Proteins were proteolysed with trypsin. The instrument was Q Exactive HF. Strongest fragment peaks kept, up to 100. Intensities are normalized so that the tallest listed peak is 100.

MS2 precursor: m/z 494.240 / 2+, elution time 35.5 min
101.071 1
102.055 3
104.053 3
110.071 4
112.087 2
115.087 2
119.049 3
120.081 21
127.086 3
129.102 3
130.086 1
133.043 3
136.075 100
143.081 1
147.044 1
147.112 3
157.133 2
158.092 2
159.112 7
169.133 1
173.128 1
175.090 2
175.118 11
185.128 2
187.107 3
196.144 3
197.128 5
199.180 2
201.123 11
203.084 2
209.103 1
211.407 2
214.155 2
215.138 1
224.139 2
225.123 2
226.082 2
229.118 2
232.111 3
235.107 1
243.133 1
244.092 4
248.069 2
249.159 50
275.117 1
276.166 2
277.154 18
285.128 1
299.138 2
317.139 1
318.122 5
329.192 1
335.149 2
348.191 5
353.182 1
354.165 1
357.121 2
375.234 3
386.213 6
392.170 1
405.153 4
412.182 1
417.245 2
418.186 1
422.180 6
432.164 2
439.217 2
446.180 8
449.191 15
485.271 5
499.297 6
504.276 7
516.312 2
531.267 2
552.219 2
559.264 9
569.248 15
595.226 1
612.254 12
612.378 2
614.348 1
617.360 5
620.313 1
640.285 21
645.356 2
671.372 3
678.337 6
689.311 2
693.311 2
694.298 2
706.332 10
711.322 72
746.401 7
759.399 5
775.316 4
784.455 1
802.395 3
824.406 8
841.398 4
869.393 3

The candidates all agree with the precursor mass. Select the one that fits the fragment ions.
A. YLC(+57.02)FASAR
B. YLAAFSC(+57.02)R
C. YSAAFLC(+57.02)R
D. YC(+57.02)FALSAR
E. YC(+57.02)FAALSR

Candidate B, YLAAFSC(+57.02)R. Matched b and y fragment ions: 4 for A, 10 for B, 3 for C, 2 for D and 3 for E.

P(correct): 0.99
Assignments: Imm-R-NH3 (112.087); internal-AA-CO (115.087); Imm-F (120.081); Imm-C(cam) (133.043); Imm-Y (136.075); internal-AA (143.081); internal-LA-CO (157.133); y1-NH3+ (158.092); y1+ (175.118); internal-LA (185.128); internal-FS (235.107); internal-SC(+57.02) (248.069); a2+ (249.159); b2+ (277.154); y4++ (285.128); y2-H2O+ (317.139); y2-NH3+ (318.122); y2+ (335.149); b3+ (348.191); y3-NH3+ (405.153); y3+ (422.180); y4-NH3+ (552.219); y4+ (569.248); y5+ (640.285); y6-H2O+ (693.311); y6-NH3+ (694.298); y6+ (711.322); y7+ (824.406)